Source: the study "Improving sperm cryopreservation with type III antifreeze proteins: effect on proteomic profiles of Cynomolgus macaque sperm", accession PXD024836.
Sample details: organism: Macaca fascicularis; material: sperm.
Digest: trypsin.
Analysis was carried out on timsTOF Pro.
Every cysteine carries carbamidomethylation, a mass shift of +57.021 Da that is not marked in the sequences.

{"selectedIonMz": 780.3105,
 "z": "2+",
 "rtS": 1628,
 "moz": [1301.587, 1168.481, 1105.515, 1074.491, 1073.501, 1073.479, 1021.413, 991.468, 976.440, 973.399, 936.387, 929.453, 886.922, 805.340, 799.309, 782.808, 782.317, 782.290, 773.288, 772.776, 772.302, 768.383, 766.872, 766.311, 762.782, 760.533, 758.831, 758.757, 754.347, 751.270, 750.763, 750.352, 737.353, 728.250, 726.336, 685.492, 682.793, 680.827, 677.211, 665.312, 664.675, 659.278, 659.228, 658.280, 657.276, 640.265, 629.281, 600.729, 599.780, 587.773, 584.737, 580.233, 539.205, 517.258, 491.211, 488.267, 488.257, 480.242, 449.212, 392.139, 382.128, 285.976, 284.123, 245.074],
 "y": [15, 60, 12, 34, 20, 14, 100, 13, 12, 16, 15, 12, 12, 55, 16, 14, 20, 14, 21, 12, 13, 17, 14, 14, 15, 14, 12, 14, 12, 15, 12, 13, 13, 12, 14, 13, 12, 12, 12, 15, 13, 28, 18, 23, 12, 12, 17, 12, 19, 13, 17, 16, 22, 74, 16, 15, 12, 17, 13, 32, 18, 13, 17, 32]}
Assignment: DEFFSEGCAPGSEK
Confidence: good, 85%
Modifications: only the fixed ones | Formula: C66H94N16O26S | Intensity explained: 34% | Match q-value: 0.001 | Precursor neutral mass: 1558.606 Da
Fragment annotation: {"y5": 517.258, "y8": 805.340, "y10": 1021.413, "y11": 1168.481, "y11²⁺": 584.737, "y12²⁺": 658.280, "b2": 245.074, "b3": 392.139, "b4": 539.205}